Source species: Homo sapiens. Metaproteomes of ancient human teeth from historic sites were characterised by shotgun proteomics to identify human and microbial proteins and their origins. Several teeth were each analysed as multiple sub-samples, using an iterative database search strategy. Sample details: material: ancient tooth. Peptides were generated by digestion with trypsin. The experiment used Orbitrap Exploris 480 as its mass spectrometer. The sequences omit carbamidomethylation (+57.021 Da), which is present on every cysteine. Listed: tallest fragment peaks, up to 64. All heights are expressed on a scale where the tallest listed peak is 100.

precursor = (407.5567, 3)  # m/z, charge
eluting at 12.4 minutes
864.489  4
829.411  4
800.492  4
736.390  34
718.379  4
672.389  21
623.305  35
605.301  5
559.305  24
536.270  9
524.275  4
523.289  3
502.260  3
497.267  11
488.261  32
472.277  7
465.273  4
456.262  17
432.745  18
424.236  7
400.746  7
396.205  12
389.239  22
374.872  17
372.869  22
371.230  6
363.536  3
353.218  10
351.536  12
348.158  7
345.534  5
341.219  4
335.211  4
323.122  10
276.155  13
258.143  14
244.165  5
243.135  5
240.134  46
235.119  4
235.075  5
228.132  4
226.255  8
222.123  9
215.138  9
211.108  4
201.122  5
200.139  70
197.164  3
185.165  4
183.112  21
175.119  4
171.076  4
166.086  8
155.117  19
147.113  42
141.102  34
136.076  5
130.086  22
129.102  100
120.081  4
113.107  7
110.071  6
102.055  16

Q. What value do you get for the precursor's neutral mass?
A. Mass (neutral) 1219.648 Da, computed as (m/z − 1.00728) × 3.

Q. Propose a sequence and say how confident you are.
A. NIEKISM(ox)LEK
Confidence: 99%

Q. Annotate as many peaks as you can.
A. 129.102 [y1-18], 200.139 [a2], 147.113 [y1], 623.305 [y5], 736.390 [y6], 488.261 [y8-18(2+)], 559.305 [y5-64], 389.239 [y3], 130.086 [y1-17], 672.389 [y6-64], 432.745 [y7(2+)], 102.055 [immonium E], 258.143 [y2-18], 276.155 [y2], 497.267 [y8(2+)], 536.270 [y4], 472.277 [y4-64], 424.236 [y7-17(2+)], 348.158 [internal-ISM(ox)], 400.746 [y7-64(2+)], 371.230 [y3-18], 605.301 [y5-18], 864.489 [y7], 211.108 [b2-17], 718.379 [y6-18], 228.132 [b2], 800.492 [y7-64]

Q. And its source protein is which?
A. Prothrombin (F2, P00734), residues 437 to 446.